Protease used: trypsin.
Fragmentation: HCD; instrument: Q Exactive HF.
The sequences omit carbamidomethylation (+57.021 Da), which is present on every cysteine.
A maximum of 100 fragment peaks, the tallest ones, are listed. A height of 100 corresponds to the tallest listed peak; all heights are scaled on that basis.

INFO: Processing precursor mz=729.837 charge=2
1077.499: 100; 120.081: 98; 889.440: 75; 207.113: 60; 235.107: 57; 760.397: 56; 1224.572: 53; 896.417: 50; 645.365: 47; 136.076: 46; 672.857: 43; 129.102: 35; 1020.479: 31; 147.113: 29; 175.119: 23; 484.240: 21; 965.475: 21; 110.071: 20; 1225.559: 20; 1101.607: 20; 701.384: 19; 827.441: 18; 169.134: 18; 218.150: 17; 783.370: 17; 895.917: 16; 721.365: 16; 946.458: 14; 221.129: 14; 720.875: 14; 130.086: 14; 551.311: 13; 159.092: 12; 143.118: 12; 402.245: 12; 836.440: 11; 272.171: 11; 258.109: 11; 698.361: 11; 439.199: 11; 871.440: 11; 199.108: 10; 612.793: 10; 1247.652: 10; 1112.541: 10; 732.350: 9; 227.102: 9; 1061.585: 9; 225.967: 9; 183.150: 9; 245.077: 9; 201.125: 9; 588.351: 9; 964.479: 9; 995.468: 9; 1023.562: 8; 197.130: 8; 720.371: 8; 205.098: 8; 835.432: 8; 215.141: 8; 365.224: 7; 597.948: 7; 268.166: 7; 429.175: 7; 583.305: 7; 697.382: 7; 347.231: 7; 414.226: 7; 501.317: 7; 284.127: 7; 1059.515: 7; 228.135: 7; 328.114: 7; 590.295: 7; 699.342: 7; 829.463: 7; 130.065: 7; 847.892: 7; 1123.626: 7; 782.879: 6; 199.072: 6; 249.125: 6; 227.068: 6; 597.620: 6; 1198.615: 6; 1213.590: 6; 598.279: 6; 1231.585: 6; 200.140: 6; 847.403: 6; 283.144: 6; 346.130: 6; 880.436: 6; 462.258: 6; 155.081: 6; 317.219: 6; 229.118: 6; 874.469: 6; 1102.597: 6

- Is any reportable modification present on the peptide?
  None to report.

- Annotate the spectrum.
  120.081,Imm-F
136.076,Imm-Y
175.119,y1
200.140,internal VQ-CO
205.098,internal FG
207.113,a2
227.068,internal ED-H2O
228.135,internal VQ
235.107,b2
245.077,internal ED
402.245,y3
439.199,b4
501.317,y4
588.351,y5
612.793,y11++
645.365,y6
760.397,y7
871.440,y8-H2O
889.440,y8
1020.479,y9
1077.499,y10
1224.572,y11

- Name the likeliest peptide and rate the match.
  AYFGMEDGSVQVR
Assignment confidence: almost certain
Probably co-isolated: IPGESTQVLSEVAK, charge 2, m/z 729.40; its peaks: y1 147.113, y2 218.150, b3 268.166, y3 317.219, b5 484.240, y10 1061.585, y12 1247.652